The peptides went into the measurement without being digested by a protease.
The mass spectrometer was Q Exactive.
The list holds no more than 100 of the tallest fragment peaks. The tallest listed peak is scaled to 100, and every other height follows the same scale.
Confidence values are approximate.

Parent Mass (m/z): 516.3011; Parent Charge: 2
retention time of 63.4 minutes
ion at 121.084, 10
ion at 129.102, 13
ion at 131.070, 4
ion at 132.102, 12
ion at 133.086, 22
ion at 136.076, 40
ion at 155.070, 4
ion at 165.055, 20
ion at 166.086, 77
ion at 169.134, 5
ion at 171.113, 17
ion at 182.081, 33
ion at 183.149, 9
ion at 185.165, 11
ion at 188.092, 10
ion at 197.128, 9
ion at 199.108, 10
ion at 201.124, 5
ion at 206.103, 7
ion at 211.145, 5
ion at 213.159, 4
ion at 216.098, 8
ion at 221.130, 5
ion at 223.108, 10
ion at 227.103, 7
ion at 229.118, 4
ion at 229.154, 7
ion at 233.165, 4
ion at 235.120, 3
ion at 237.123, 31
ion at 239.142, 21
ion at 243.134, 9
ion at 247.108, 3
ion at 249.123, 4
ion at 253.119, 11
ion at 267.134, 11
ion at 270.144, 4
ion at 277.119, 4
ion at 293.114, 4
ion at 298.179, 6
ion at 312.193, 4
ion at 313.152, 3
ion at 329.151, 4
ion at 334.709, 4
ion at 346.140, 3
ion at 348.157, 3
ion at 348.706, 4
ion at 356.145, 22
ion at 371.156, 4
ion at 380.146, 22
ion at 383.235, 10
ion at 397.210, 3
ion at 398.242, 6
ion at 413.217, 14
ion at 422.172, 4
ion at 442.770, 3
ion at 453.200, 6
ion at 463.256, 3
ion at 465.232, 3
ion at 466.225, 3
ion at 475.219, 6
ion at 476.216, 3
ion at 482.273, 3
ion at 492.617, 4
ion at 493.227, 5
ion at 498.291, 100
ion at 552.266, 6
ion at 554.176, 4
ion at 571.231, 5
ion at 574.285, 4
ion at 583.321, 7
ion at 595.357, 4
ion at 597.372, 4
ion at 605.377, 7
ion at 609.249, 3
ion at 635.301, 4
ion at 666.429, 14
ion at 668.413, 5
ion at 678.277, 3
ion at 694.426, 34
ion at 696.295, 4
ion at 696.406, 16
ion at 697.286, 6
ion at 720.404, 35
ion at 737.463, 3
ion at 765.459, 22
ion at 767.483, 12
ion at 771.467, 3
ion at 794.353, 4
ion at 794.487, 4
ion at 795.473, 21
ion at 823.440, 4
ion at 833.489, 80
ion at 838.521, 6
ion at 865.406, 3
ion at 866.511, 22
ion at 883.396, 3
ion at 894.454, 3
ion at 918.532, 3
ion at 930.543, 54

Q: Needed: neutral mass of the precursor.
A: By the relation M = (m/z − 1.00728) × 2, M is 1030.588 Da.

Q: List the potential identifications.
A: TPLDRLVAF
Estimated probability: 99%

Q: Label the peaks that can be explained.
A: y1 = 166.09, a2 = 171.11, b2 = 199.11, y2 = 237.12, b3 = 312.19, b6^2 = 348.71, b7^2 = 398.24, int(PLDR) = 482.27, b5 = 583.32, int(PLDRL) = 595.36, y5 = 605.38, a6 = 668.41, int(PLDRLV) = 694.43, b6 = 696.41, y6 = 720.40, a7 = 767.48, b7 = 795.47, y7 = 833.49, a8 = 838.52, b8 = 866.51, y8 = 930.54

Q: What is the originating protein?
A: Guided entry of tail-anchored proteins factor 1 (GET1, O00258), residues 137 to 145.

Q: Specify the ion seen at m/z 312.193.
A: m/z 312.193 is identified as b3, representing the first 3 residues (TPL), charge 1+.

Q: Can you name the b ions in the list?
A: b2, b3, b5, b6, b7 and b8.